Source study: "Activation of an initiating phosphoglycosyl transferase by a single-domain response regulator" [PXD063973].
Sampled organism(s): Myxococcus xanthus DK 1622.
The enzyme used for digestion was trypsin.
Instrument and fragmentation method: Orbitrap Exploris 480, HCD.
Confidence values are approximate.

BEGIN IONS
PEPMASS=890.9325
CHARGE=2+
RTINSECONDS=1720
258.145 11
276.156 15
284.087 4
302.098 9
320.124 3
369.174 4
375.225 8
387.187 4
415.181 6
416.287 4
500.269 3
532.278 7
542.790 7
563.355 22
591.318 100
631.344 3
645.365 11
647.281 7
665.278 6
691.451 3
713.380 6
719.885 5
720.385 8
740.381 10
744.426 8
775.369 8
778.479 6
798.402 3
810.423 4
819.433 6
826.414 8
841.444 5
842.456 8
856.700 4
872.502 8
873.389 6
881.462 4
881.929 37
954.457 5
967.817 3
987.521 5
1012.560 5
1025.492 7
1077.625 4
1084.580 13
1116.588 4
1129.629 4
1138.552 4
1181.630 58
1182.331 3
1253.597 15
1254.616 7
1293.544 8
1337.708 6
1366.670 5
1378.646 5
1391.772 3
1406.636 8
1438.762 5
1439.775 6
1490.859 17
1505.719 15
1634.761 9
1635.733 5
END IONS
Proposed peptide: EGDLIDLASNENIVEK and a sodium ion in place of a proton (+21.982 Da), position not fixed by the fragments
Reliability: very likely
Next best: -
Observed mass: 1779.850 Da
Assigned peaks: y(2)-H2O (258.145), y(2) (276.156), b(3)-H2O (284.087), b(3) (302.098), y(3) (375.225), a(4) (387.187), b(4) (415.181), y(13)++ (740.381), y(15)++ (826.414), p-H2O++ (881.929), y(8) (954.457), y(9) (1025.492), y(10) (1138.552), y(11) (1253.597), b(12) (1293.544), y(12) (1366.670), a(13) (1378.646), b(13) (1406.636), b(14) (1505.719), b(15) (1634.761)